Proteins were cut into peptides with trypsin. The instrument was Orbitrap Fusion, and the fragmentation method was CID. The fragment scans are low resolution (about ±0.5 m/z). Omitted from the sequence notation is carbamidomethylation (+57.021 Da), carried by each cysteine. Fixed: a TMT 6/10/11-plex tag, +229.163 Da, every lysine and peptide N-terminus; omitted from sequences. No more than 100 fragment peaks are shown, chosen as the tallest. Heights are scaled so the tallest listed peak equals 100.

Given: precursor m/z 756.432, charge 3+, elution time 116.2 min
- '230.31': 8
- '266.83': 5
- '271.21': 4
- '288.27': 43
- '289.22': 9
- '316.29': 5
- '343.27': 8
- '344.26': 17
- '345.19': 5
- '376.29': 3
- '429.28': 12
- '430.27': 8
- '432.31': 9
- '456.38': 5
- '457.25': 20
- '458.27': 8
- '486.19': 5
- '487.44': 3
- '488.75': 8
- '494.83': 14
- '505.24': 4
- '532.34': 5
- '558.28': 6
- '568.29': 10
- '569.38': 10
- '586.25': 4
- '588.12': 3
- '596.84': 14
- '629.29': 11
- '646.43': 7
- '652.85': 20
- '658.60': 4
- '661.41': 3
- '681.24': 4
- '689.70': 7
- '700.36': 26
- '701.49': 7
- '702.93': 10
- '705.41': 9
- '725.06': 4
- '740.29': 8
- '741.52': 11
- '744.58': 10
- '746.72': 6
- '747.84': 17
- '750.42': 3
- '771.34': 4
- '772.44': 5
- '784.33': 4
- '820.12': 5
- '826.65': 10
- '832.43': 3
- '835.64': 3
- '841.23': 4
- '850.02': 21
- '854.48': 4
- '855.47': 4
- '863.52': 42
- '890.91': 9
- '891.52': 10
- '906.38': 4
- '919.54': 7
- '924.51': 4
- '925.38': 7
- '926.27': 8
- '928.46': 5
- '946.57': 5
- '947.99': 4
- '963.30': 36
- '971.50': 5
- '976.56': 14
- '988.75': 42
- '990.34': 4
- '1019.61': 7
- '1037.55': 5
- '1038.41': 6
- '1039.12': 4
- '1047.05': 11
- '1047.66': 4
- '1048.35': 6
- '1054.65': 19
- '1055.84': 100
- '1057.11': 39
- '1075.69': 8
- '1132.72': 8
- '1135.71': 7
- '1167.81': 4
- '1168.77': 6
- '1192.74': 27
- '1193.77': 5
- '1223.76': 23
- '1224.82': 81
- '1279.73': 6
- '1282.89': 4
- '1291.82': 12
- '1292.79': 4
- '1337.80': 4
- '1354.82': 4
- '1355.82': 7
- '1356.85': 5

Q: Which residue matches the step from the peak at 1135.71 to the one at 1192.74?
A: Between the peaks lies a gap of 57.03, matching glycine (G), for which the residue mass is 57.02.

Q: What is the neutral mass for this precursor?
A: 2266.274 Da, which is the difference m/z − 1.00728 multiplied by 3.

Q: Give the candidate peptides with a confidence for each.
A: LSGAAAYIVGFPTEEKR (prob. 0.99)

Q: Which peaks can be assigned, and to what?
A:
  532.34 y2
  661.41 y3
  891.52 y5
  988.75 y6
  494.83 y6++
  1135.71 y7
  568.29 y7++
  1192.74 y8
  596.84 y8++
  1291.82 y9
  646.43 y9++
  702.93 y10++
  820.12 y12++
  855.47 y13++
  890.91 y14++
  919.54 y15++
  963.30 y16++
  343.27 b1
  558.28 b4
  629.29 b5
  700.36 b6
  863.52 b7
  432.31 b7++
  976.56 b8
  488.75 b8++
  1075.69 b9
  1132.72 b10
  1279.73 b11
  1047.05 b16++
  772.44 y4-H2O
  701.49 b6 iso1
  1193.77 y8 iso1
  1292.79 y9 iso1

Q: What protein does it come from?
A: AMP-activated protein kinase glycogen-binding domain-containing protein (PAPYR_6562, A0ABQ8UGH8), residues 94 to 110.

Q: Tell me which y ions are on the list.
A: y2, y3, y5, y6, y7, y8, y9, y10, y12, y13, y14, y15 and y16.

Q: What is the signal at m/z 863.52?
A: m/z 863.52, ion b7, the first 7 residues (LSGAAAY), charge 1+.